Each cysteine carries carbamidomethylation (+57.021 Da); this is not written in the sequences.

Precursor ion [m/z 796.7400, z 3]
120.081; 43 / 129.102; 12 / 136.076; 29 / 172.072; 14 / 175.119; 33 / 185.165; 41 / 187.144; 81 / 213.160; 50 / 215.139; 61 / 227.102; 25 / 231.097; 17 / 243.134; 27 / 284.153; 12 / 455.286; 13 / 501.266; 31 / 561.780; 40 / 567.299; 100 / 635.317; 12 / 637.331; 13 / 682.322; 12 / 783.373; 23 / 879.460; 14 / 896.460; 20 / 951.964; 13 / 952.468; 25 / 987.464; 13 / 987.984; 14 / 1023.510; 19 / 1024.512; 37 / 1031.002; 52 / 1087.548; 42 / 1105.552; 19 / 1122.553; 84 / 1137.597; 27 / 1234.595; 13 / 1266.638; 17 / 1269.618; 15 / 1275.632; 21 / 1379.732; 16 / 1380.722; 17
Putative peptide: TLISASNRVPDEPELEALYDR
Conf.: 0.99
Chemical formula: C103H166N28O37 | Calculated mass: 2387.1969 Da | Backbone bonds with an ion: 9 of 20 | Measured neutral mass: 2387.198 Da | Order taken from the database: T1-L2, S4-A5, S6-D11, L15-E16, A17-D20
Fragment ions:
136.076  imm. Y
175.119  y1
187.144  a2
215.139  b2
637.331  y5
879.460  y7
951.964  y16²⁺
952.468  y16²⁺ iso1
1031.002  y18²⁺
1087.548  y19²⁺
1105.552  y9
1137.597  b11-NH3
1234.595  y10
1266.638  b12-NH3
1380.722  b13

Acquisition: The sample: organism: Metallosphaera javensis and Candidatus Micrarchaeota ARM-1; material: whole cells; treatment: co-culture with symbiont ARM-1. Enzymatic digestion was performed using trypsin. These are HCD spectra acquired on Orbitrap Exploris 480.